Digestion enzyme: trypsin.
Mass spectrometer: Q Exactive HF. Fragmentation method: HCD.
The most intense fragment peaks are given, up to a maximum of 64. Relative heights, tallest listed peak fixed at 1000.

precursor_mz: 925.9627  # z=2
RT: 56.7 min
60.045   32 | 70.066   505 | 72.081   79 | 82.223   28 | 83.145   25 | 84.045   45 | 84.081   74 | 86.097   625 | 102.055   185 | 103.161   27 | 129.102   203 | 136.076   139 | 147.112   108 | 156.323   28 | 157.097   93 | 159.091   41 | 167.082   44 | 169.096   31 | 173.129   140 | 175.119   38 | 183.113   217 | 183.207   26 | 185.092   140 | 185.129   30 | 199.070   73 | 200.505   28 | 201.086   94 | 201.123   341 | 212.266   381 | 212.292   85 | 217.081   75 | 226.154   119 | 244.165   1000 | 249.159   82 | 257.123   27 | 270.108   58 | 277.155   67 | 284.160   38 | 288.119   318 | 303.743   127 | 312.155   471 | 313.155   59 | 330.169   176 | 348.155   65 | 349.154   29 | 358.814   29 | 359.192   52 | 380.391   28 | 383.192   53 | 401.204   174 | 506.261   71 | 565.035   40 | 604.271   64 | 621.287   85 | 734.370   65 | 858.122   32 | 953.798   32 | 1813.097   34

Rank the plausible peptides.
LSEAPSYGQAIIDFDPK
Match confidence: firm
Other candidates: none

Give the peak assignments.
60.045: Imm-S
70.066: Imm-P
84.045: Imm-E-H2O
84.081: Imm-K-NH3
86.097: Imm-L/I
102.055: Imm-E
129.102: y1-H2O
136.076: Imm-Y
147.112: y1
157.097: int PS-CO
167.082: int PS-H2O
169.096: int AP
173.129: a2
183.113: b2-H2O
185.092: int PS
185.129: int AI
199.070: int SE-H2O
201.086: int EA
201.123: b2
217.081: int SE
226.154: y2-H2O
244.165: y2
257.123: int GQA
270.108: int SEA-H2O
288.119: int SEA
312.155: b3-H2O
330.169: b3
348.155: int PSY
359.192: y3
383.192: b4-H2O
401.204: b4
506.261: y4
604.271: int PSYGQA
621.287: y5
734.370: y6